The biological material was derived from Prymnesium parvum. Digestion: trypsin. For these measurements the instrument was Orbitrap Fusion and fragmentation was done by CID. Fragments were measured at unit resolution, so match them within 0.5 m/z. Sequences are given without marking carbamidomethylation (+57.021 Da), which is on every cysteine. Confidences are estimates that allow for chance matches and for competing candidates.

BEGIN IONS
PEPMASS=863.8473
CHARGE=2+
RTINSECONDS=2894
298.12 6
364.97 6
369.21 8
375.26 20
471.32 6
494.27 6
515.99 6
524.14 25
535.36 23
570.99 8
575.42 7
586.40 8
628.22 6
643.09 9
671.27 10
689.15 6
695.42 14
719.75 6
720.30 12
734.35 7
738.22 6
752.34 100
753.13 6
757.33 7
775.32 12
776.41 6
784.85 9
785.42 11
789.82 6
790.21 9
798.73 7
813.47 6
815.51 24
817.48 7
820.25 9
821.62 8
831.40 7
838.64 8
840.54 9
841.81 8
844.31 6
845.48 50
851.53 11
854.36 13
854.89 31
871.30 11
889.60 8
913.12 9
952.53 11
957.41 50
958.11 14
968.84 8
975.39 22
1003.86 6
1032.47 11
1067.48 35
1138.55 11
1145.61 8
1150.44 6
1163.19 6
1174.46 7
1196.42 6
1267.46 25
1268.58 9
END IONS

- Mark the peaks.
  375.26 is y3, 535.36 is y4, 695.42 is y5, 734.35 is y6-H2O, 752.34 is y6, 757.33 is b7-H2O, 775.32 is b7, 776.41 is b7 isotope, 851.53 is y7, 854.89 is p-H2O^2+, 952.53 is y8, 957.41 is b9-H2O, 975.39 is b9, 1032.47 is b10, 1067.48 is y9, 1138.55 is y10, 1174.46 is b11-H2O, 1267.46 is y11, 1268.58 is y11 isotope

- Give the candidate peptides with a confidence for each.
  NTDEEADTVGCCSLR - 0.99